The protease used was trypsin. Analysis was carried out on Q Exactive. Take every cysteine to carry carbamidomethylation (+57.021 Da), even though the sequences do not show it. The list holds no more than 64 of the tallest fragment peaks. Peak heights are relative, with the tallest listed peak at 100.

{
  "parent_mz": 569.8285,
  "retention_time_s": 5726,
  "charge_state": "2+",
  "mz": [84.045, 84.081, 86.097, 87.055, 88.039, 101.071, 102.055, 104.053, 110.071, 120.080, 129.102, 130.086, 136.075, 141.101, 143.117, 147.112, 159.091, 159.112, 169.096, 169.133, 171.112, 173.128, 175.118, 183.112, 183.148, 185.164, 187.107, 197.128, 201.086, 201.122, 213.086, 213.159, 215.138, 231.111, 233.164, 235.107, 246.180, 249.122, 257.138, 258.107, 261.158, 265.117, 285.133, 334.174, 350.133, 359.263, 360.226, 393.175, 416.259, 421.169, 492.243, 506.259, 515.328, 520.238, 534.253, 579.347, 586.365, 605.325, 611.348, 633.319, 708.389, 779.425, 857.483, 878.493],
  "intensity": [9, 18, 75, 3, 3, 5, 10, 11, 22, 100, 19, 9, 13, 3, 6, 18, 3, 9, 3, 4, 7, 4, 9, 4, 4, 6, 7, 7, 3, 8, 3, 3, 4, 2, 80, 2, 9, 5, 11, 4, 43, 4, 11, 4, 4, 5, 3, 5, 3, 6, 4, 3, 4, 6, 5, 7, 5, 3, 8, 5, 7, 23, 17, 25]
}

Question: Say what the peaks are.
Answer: 147.112 y1; 246.180 y2; 359.263 y3; 579.347 y5; 708.389 y6; 779.425 y7; 878.493 y8; 261.158 b2; 360.226 b3; 129.102 y1-H2O; 130.086 y1-NH3; 233.164 a2; 143.117 int VA-CO; 171.112 int VA; 185.164 int LV-CO; 201.086 int AE; 213.159 int LV; 258.107 int AEG; 334.174 int GYI; 350.133 int EGY; 421.169 int AEGY; 84.045 E-H2O immonium; 84.081 K-NH3 immonium; 86.097 L/I immonium; 102.055 E immonium; 120.080 F immonium; 136.075 Y immonium

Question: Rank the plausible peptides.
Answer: FLVAEGYIVK
Match probability: 0.99